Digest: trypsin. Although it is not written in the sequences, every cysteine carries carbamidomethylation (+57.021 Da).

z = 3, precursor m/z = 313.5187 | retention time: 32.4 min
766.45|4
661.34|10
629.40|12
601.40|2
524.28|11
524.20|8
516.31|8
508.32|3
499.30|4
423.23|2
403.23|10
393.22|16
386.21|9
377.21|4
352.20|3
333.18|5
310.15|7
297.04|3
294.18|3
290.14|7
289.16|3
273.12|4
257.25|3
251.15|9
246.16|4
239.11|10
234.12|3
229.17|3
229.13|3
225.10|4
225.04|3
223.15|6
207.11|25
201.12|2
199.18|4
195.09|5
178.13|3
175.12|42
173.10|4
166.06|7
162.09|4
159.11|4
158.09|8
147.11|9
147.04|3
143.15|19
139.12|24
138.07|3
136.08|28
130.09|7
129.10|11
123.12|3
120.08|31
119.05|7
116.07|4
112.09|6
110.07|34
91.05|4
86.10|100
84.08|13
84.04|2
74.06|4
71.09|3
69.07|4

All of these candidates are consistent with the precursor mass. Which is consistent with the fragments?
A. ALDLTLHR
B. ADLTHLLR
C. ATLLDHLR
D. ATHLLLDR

ATHLLLDR, listed as D.

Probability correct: 99%
Ion assignments: y1+ = 175.12; y2+ = 290.14; y3+ = 403.23; y4+ = 516.31; y5+ = 629.40; y6+ = 766.45; b3+ = 310.15; b4+ = 423.23; y1-NH3+ = 158.09; y2-NH3+ = 273.12; internal THL = 352.20; imm T = 74.06; imm L/I = 86.10; imm H = 110.07; imm R-NH3 = 112.09